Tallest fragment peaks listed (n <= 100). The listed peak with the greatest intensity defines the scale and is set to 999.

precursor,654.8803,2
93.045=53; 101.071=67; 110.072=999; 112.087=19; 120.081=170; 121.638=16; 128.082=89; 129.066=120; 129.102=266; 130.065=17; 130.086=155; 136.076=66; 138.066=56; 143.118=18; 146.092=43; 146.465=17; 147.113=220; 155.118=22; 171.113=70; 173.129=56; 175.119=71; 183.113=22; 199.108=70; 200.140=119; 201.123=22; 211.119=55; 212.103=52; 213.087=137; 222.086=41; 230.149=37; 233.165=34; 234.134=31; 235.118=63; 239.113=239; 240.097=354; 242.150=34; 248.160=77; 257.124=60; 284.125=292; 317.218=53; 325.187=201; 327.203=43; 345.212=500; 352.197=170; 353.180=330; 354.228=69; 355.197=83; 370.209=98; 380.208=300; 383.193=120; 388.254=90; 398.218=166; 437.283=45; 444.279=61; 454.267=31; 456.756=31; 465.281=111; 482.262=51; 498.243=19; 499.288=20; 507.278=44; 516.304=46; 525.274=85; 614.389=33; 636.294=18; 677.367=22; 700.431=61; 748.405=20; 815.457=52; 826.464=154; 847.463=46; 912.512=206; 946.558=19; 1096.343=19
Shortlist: {"QQLIPDAVVPTK": "very high"}
PTMs: none | Chemical formula: C59H101N15O18 | Calculated mass: 1307.7449 Da | Precursor mass error: +0.9 ppm | Share of listed intensity explained: 45% | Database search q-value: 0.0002 | Protein match: DNA mismatch repair protein MutL (mutL, A0A0B6AKD4) | Species: Priestia megaterium
Peaks accounted for:
- a1, 101.071
- y1-H2O, 129.102
- y1-NH3, 130.086
- y1, 147.113
- y2-H2O, 230.149
- b2-H2O, 239.113
- b2-NH3, 240.097
- y2, 248.160
- b2, 257.124
- int PDA, 284.125
- y3-H2O, 327.203
- y3, 345.212
- b3-H2O, 352.197
- b3-NH3, 353.180
- b3, 370.209
- int PDAV, 383.193
- y4, 444.279
- b4-H2O, 465.281
- int PDAVV, 482.262
- y6, 614.389
- b6-H2O, 677.367
- b7-H2O, 748.405
- y8, 826.464
- b8-H2O, 847.463

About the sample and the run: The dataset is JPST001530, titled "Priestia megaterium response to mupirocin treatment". Taxonomy: Priestia megaterium NBRC 15308 = ATCC 14581. Sample details: strain: NBRC 15308 (ATCC 14581). Peptides were generated by digestion with trypsin. The instrument in this experiment was Q Exactive.